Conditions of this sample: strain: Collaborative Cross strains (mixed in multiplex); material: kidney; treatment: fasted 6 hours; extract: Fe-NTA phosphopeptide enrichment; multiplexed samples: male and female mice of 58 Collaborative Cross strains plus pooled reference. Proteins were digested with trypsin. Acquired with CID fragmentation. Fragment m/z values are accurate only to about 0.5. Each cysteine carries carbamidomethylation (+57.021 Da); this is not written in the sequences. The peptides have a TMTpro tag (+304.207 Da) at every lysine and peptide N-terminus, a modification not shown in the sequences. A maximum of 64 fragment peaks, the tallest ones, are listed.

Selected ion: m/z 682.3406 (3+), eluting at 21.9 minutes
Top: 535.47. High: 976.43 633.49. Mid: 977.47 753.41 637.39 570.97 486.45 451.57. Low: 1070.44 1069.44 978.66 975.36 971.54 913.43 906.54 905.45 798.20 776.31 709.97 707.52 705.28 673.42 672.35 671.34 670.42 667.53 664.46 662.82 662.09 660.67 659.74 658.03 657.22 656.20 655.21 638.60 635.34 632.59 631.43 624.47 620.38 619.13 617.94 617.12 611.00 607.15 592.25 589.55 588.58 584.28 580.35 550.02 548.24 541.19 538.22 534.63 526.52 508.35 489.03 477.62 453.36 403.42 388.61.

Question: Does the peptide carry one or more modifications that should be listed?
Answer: Yes, specifically phosphorylation on S9.

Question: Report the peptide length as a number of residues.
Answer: A total of 14 residues.

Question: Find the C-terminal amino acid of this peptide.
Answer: Lysine (K)

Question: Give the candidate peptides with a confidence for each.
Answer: {"AEEAAEAPS[+79.9663]PAGEK": 0.99}

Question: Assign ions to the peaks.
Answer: {"451.57": "y(1)", "486.45": "y(7)-H3PO4++", "535.47": "y(7)++", "570.97": "y(8)++", "580.35": "y(2)", "635.34": "y(9)++", "637.39": "y(3)", "705.28": "b(4)", "776.31": "b(5)", "905.45": "b(6)", "906.54": "b(6) iso1", "971.54": "y(7)-H3PO4", "976.43": "b(7)", "977.47": "b(7) iso1", "1069.44": "y(7)", "1070.44": "y(7) iso1"}

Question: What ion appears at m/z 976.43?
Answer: The ion b(7) gives the peak at m/z 976.43; it corresponds to the first 7 residues (AEEAAEA), charge 1+.

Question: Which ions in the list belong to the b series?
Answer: b4, b5, b6 and b7.

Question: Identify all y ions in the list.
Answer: y1, y2, y3, y7, y8 and y9.